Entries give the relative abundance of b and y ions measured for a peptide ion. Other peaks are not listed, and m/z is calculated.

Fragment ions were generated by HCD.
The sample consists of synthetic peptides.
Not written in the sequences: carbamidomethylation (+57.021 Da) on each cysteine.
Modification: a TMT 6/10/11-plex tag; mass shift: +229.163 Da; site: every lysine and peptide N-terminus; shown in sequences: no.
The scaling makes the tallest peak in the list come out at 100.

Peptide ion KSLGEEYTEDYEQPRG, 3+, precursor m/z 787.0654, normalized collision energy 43
232.140 11 y(2)
294.218 20 b(1)++
329.193 63 y(3)
337.734 36 b(2)++
394.276 24 b(3)++
422.786 34 b(4)++
457.252 57 y(4)
487.308 92 b(5)++
551.829 95 b(6)++
586.294 18 y(5)
587.428 21 b(1)
633.361 25 b(7)++
674.460 10 b(2)
683.885 10 b(8)++
748.406 7 b(9)++
749.358 100 y(6)
805.919 32 b(10)++
844.566 8 b(4)
864.385 25 y(7)
887.451 2 b(11)++
973.608 10 b(5)
993.427 13 y(8)
1094.475 18 y(9)
1102.651 10 b(6)
1257.538 8 y(10)
1386.581 3 y(11)
1515.623 2 y(12)
1572.645 2 y(13)

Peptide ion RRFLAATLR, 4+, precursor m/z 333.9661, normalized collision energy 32
175.119 100 y(1)
181.462 23 b(2)+++
193.639 2 b(1)++
195.129 5 y(3)++
230.485 20 b(3)+++
271.690 15 b(2)++
288.203 94 y(2)
291.859 11 b(5)+++
315.538 7 b(6)+++
322.708 54 y(6)++
345.224 27 b(3)++
349.220 3 b(7)+++
386.271 5 b(1)
389.251 100 y(3)
401.766 29 b(4)++
437.285 43 b(5)++
460.288 66 y(4)
472.803 21 b(6)++
474.293 4 y(8)++
523.327 4 b(7)++
531.325 33 y(5)
644.409 13 y(6)
791.477 6 y(7)
873.562 3 b(5)

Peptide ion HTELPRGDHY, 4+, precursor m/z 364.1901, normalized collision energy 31
182.081 64 y(1)
184.118 53 b(1)++
234.642 15 b(2)++
299.163 14 b(3)++
319.140 17 y(2)
355.705 5 b(4)++
367.229 77 b(1)
372.675 23 y(6)++
379.207 11 b(8)+++
424.893 9 b(9)+++
429.217 20 y(7)++
468.277 13 b(2)
491.188 7 y(4)
493.738 13 y(8)++
544.262 7 y(9)++
568.307 100 b(8)++
597.319 51 b(3)
710.403 12 b(4)
744.342 44 y(6)
857.426 11 y(7)

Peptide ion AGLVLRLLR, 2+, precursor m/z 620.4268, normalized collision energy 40
175.119 100 y(1)
288.203 10 y(2)
301.207 28 b(1)
358.229 22 b(2)
401.287 16 y(3)
420.287 41 b(6)++
471.313 41 b(3)
476.829 13 b(7)++
533.371 14 b(8)++
557.388 5 y(4)
570.381 64 b(4)
683.465 30 b(5)
839.566 10 b(6)
939.646 8 y(8)
952.651 7 b(7)